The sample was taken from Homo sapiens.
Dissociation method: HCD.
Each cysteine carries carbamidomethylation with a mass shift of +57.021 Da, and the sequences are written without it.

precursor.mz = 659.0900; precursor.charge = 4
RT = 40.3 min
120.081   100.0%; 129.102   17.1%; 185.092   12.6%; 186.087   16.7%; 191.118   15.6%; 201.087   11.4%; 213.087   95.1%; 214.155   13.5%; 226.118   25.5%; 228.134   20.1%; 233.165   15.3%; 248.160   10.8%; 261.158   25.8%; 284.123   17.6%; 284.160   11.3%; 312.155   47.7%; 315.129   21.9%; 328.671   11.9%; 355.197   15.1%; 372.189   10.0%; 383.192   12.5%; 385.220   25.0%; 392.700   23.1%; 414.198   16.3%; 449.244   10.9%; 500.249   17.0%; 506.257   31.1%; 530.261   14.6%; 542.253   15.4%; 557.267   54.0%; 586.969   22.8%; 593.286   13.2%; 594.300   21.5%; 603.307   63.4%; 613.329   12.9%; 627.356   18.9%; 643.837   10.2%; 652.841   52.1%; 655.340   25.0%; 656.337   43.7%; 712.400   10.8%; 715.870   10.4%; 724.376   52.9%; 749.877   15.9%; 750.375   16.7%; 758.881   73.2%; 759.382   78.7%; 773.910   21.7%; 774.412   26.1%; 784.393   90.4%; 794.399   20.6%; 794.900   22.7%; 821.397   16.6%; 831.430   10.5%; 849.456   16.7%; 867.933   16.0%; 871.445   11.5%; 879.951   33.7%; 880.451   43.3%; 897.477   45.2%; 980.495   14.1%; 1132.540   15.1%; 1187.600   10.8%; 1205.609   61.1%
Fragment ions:
- 248.160: y2+
- 385.220: y3+
- 500.249: y4+
- 613.329: y5+
- 712.400: y6+
- 849.456: y7+
- 980.495: y8+
- 1205.609: y10+
- 603.307: y10++
- 652.841: y11++
- 758.881: y13++
- 506.257: y13+++
- 794.399: y14++
- 867.933: y15++
- 129.102: y1-H2O+
- 1187.600: y10-H2O+
- 594.300: y10-H2O++
- 643.837: y11-H2O++
- 749.877: y13-H2O++
- 750.375: y13-NH3++
- 186.087: int GGA
- 284.123: int APD
- 312.155: int PDV
- 315.129: int GGAE
- 383.192: int APDV
- 593.286: int PQMHV
- 120.081: immonium F
- 759.382: y13++ M+1
- 794.900: y14++ M+1
Likeliest peptide: SRGGAEVQIFAPDVPQMHVIDHTK with an M+1 precursor 0.90
Calculated monoisotopic mass: 2631.3228 Da | Share of listed intensity explained: 48% | Stretches of unproven order: S1-I9, P12-D13, P15-Q16, T23-K24